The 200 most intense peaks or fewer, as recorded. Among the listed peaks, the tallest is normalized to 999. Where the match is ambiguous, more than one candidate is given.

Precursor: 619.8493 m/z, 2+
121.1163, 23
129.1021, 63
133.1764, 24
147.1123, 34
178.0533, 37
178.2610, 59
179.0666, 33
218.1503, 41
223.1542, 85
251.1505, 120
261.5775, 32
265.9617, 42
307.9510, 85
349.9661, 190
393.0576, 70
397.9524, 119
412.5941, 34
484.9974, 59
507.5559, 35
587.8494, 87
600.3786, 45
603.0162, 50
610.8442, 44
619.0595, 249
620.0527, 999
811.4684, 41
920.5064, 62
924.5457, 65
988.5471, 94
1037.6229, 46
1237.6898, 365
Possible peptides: {"HLIM(ox)QPALTAK": "99%"}
Mods: oxidation on M4
Formula: C55H95N15O15S
Calculated mass: 1237.6853 Da
Matched intensity: 22%
Cleavages seen: 5 of 10
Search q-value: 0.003
Protein: RE28271p (Dmel\CG5726, Q7JRH5)
Location: 267-277
Precursor neutral mass: 1237.684 Da
Labelled peaks:
129.1021: y(1)-18
147.1123: y(1)
218.1503: y(2)
223.1542: a(2)
251.1505: b(2)
587.8494: p-64^2+
600.3786: y(6)
610.8442: p-18^2+
811.4684: y(8)-64
920.5064: b(8)
988.5471: y(9)

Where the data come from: Sampled organism(s): Drosophila melanogaster. Sample details: strain: S2 cell line; material: cells; extract: anti-HA immunoprecipitate, in-gel digest. Protein digestion was performed with trypsin. Instrument = Orbitrap Fusion Lumos. Multiply charged fragments may be listed at their singly charged m/z, since the data were charge-deconvoluted.